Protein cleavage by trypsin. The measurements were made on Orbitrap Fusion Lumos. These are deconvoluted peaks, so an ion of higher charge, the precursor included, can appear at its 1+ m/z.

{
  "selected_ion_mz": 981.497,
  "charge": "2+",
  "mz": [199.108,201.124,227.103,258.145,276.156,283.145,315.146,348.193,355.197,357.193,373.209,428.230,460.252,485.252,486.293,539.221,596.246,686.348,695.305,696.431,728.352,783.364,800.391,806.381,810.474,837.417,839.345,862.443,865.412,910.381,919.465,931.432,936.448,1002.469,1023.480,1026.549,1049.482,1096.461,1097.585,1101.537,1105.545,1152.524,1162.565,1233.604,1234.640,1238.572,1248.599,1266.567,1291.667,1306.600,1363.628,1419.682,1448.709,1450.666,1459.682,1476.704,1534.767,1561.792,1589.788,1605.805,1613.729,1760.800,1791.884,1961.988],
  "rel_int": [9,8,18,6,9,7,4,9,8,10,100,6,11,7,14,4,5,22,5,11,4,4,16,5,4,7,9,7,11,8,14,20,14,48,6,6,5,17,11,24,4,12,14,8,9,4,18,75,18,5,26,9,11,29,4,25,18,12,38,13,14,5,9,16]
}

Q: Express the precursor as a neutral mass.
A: (m/z − 1.00728) × 2 = 1960.979 Da.

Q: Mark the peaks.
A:
int PE-CO 199.108
int PE 227.103
y2-H2O 258.145
y2 276.156
int WAG 315.146
y3-H2O 355.197
b3 357.193
y3 373.209
b4 428.230
b5 485.252
y4 486.293
y6 696.431
b7 728.352
y7 810.474
a8 837.417
b8 865.412
b9 936.448
b10 1023.480
y9 1026.549
y10 1097.585
b11 1152.524
y11 1234.640
a12 1238.572
b12 1266.567
y12 1291.667
b13 1363.628
a14 1448.709
b14-NH3 1459.682
b14 1476.704
y14 1534.767
a15 1561.792
b15 1589.788
y15 1605.805
y16 1791.884
parent 1961.988

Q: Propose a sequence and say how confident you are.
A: AVWAGWGHASENPLLPEK (0.99)

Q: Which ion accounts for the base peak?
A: Peak at m/z 373.209, assigned y3: the last 3 residues (PEK), charge 1+.